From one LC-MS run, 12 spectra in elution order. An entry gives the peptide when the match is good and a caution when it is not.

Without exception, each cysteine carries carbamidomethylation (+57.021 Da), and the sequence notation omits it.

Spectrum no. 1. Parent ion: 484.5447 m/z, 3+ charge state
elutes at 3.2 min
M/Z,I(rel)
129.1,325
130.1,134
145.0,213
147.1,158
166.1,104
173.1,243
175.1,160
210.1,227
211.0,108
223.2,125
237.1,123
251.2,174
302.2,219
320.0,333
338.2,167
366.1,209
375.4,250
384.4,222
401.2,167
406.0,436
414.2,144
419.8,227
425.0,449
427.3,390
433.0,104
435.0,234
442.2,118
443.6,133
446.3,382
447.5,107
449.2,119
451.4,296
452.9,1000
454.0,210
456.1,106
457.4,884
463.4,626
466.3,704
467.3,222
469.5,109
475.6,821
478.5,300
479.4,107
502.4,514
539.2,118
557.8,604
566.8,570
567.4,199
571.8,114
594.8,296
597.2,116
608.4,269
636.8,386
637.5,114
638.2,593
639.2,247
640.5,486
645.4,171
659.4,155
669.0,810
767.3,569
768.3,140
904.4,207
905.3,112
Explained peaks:
- 145.0: a2
- 173.1: b2
- 175.1: y1
- 320.0: b3
- 338.2: y2
- 384.4: y6++
- 427.3: y10+++ or b8-H2O++
- 446.3: y11+++
- 449.2: b4 or y3-NH3
- 452.9: y7++
- 466.3: y3
- 467.3: y3 isotope
- 478.5: p-H2O+++
- 502.4: y8++
- 557.8: b10++
- 566.8: y9++
- 638.2: y5
- 640.5: y10++
- 669.0: y11++
- 767.3: y6
- 768.3: y6 isotope
- 904.4: y7
- 905.3: y7 isotope
Top hit: DGM[+15.9949]EVHEGDKYR
Confidence: high, 99%

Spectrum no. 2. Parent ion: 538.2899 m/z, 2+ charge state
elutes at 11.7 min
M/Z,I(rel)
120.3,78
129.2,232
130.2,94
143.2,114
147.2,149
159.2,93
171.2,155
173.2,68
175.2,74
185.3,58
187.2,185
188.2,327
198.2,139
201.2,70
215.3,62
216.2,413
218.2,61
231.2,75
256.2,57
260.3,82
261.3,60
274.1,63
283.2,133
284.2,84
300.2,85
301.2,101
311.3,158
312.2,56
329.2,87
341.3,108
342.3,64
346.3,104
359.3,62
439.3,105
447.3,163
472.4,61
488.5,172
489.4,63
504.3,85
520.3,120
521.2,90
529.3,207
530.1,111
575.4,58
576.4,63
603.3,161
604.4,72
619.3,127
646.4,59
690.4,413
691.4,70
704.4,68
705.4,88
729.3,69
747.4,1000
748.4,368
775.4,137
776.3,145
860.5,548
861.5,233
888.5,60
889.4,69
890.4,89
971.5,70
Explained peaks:
- 129.2: y1-H2O
- 147.2: y1
- 188.2: a2
- 198.2: b2-H2O
- 201.2: y2-NH3
- 216.2: b2
- 218.2: y2
- 301.2: a3
- 311.3: b3-H2O
- 329.2: b3
- 346.3: y4
- 447.3: y5
- 603.3: y7
- 604.4: y7 isotope
- 690.4: y8
- 691.4: y8 isotope
- 729.3: y9-H2O
- 747.4: y9
- 748.4: y9 isotope
- 860.5: y10
- 861.5: y10 isotope
Top hit: NTLGSGVTGAAK
Confidence: high, 99%

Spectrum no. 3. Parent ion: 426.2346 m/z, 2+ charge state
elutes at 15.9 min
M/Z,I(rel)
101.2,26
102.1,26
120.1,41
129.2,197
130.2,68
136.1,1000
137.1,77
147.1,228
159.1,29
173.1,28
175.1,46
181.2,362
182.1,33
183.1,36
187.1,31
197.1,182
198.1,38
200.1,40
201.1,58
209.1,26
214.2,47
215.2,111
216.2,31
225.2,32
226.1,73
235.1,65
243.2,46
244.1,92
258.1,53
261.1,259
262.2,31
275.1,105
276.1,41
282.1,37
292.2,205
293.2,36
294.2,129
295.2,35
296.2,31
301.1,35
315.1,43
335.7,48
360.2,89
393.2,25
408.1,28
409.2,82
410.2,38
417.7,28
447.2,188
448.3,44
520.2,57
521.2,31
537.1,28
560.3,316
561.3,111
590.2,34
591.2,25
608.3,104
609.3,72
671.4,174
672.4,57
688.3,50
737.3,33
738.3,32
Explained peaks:
- 129.2: y1-H2O
- 147.1: y1
- 215.2: y4-H2O++
- 244.1: y2-NH3
- 261.1: y2
- 275.1: b2-NH3
- 292.2: b2
- 360.2: y3
- 447.2: y4
- 448.3: y4 isotope
- 560.3: y5
- 561.3: y5 isotope
- 671.4: y6-NH3
- 672.4: y6-NH3 isotope
Top hit: YQISVNK
Confidence: fairly high, 95%

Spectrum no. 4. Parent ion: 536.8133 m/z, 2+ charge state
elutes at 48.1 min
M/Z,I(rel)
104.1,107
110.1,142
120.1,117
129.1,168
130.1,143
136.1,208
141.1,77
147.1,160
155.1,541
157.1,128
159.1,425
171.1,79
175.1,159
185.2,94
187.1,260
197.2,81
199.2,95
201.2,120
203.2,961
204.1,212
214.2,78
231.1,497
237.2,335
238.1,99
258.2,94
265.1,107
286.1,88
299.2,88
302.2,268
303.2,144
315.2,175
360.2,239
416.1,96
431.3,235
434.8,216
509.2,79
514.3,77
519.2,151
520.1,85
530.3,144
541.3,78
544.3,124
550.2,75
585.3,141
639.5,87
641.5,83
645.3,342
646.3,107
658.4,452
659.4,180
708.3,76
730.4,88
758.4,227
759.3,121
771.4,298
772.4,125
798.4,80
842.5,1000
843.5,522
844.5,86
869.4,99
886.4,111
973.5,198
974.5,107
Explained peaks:
- 104.1: immonium M
- 129.1: y1-H2O
- 147.1: y1
- 187.1: y2-NH3
- 203.2: a2
- 204.1: y2
- 214.2: b2-NH3
- 231.1: b2
- 286.1: y3-NH3
- 302.2: b3
- 303.2: y3
- 360.2: y4
- 431.3: y5
- 544.3: y6
- 658.4: y7
- 659.4: y7 isotope
- 771.4: y8
- 772.4: y8 isotope
- 842.5: y9
- 843.5: y9 isotope
- 869.4: b9
- 973.5: y10
- 974.5: y10 isotope
Top hit: VMAINLAGVGK
Confidence: fairly high, 90%

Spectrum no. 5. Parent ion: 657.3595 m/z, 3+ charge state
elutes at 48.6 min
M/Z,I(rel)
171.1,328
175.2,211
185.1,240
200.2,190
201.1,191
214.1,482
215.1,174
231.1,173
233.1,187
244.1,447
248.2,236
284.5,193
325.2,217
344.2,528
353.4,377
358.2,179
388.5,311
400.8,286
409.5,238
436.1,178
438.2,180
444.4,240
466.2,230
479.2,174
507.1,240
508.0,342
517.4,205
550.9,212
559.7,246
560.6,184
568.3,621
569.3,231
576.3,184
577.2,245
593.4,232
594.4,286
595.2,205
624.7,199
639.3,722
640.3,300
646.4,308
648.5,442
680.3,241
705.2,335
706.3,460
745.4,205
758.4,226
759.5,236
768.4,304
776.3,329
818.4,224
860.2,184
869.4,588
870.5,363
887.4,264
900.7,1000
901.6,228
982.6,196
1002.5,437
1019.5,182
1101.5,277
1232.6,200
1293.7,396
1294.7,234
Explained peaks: -
Top hit: no peptide assigned

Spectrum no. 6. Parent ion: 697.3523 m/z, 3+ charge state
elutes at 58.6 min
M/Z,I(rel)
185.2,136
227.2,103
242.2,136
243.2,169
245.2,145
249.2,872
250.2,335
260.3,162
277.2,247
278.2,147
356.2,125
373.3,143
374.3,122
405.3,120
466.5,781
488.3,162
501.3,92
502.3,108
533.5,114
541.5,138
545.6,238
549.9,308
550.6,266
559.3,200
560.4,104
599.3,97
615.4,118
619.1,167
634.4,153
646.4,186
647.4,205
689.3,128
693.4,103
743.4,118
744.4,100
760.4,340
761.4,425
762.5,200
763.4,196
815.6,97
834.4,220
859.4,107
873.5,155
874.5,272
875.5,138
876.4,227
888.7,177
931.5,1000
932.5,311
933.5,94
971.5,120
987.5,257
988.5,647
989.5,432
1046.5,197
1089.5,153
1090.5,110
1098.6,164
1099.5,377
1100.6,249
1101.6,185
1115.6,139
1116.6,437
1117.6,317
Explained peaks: -
Top hit: unassigned

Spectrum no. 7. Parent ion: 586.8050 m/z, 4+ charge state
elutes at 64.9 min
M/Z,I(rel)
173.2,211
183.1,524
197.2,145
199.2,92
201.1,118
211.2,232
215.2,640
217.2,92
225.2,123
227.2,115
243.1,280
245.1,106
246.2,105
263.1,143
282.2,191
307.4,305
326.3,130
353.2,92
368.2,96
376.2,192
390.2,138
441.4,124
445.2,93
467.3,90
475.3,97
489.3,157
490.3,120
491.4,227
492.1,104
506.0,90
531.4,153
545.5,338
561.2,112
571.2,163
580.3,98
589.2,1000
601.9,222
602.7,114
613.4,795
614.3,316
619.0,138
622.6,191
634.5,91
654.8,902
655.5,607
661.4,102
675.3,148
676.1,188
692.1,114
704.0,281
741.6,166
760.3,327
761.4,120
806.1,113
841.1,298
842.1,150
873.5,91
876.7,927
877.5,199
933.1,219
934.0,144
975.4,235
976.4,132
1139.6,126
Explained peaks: -
Top hit: none found

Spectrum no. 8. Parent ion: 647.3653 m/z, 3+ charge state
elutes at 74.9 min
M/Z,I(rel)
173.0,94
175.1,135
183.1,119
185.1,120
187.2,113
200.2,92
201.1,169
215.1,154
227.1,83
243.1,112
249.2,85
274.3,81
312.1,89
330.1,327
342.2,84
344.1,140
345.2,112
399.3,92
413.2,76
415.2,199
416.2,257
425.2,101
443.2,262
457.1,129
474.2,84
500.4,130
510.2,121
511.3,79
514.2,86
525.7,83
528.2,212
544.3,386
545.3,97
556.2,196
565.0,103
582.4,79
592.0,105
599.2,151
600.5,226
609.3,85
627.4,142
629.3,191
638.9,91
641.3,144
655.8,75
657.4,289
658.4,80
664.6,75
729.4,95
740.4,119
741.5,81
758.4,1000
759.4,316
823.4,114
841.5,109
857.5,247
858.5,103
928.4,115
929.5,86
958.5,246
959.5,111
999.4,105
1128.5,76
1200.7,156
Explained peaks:
- 173.0: y3++
- 175.1: y1
- 187.2: a2
- 215.1: b2
- 274.3: y2
- 312.1: b3-H2O
- 330.1: b3
- 345.2: y3
- 399.3: y4-NH3 or b8++
- 415.2: a4
- 416.2: y4
- 425.2: b4-H2O
- 443.2: b4
- 544.3: y5
- 545.3: y5 isotope
- 592.0: b12++ or y12-H2O++
- 609.3: b6-H2O
- 627.4: b6
- 641.3: p-H2O+++
- 657.4: y6
- 658.4: y6 isotope
- 740.4: b7 or y7-H2O
- 758.4: y7
- 759.4: y7 isotope
- 857.5: y8
- 858.5: y8 isotope
- 958.5: y9
- 959.5: y9 isotope
- 1200.7: y12
Top hit: VDDLIALGGQTVTLQAAVR
Confidence: high, 99%

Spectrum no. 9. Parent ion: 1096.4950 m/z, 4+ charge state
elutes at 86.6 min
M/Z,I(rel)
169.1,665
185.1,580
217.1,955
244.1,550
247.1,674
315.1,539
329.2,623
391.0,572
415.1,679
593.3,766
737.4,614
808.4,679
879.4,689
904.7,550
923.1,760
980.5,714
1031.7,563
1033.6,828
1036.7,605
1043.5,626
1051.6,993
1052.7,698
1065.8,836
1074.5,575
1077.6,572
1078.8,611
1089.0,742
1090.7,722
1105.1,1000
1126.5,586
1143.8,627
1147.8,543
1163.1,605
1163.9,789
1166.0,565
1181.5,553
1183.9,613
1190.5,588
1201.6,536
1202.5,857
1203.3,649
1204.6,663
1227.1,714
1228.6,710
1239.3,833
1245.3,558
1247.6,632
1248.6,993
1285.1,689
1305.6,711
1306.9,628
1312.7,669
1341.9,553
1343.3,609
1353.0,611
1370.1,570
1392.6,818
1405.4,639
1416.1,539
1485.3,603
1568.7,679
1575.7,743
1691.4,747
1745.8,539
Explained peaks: -
Top hit: no confident match

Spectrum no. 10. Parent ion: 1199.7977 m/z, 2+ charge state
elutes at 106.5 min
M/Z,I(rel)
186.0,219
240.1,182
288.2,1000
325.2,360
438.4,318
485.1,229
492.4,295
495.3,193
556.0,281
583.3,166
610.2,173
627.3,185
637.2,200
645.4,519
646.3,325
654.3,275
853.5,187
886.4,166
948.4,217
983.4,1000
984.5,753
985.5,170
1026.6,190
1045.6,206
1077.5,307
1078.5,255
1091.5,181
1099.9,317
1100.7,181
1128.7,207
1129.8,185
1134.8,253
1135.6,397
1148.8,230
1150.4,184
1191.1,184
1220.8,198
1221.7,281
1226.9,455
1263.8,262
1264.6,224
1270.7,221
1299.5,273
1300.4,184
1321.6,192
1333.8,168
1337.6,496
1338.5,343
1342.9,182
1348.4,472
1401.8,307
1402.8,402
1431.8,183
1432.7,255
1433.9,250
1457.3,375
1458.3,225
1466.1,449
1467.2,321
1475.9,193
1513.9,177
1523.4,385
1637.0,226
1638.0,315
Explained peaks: -
Top hit: unidentified

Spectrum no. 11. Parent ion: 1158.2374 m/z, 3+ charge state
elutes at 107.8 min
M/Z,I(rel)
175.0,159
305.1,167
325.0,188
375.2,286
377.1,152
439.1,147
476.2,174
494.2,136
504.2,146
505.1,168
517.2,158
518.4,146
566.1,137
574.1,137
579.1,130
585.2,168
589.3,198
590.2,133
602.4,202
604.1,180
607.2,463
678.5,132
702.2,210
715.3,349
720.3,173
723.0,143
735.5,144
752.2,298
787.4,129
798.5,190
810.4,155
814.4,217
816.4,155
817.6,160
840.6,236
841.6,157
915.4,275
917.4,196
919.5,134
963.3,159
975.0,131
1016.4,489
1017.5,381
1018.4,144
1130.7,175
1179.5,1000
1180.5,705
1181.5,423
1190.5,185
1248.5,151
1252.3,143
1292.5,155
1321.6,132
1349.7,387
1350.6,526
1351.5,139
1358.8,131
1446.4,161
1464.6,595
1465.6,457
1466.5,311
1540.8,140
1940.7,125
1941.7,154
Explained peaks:
- 175.0: y1
- 375.2: y3
- 504.2: y4
- 589.3: b6-H2O
- 607.2: b6
- 720.3: b7
- 752.2: y6
- 915.4: y7
- 1016.4: y8
- 1017.5: y8 isotope
- 1179.5: y9
- 1180.5: y9 isotope
- 1292.5: y10
- 1321.6: b12
- 1349.7: y11
- 1464.6: y12
- 1465.6: y12 isotope
- 1540.8: b27-H2O++
Top hit: IATSAYIPLNNYLVFNDVDGLYTYTFEAER
Confidence: fairly high, 90%

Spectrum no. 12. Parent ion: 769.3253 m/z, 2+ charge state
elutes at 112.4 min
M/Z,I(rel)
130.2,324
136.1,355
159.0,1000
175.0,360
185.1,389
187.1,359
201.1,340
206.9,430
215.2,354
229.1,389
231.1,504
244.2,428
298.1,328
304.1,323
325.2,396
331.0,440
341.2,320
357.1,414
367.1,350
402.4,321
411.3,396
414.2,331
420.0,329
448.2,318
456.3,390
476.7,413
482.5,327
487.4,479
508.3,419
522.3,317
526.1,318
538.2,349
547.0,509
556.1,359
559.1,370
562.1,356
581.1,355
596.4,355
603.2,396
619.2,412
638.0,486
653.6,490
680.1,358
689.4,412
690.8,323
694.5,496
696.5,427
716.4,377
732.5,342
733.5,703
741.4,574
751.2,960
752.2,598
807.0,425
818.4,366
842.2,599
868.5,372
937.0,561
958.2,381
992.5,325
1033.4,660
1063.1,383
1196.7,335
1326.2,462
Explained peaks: -
Top hit: unassigned

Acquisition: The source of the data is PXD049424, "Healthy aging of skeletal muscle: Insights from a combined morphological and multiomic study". The sample is from Homo sapiens. Sample conditions: material: skeletal muscle biopsy; clinical group: healthy (no neuromuscular disorder); extract: whole tissue protein lysate, tryptic digest. Proteins were proteolysed with trypsin. Tandem mass spectra were obtained on Orbitrap Fusion Lumos by means of HCD fragmentation. Fragments were measured at unit resolution, so match them within 0.5 m/z.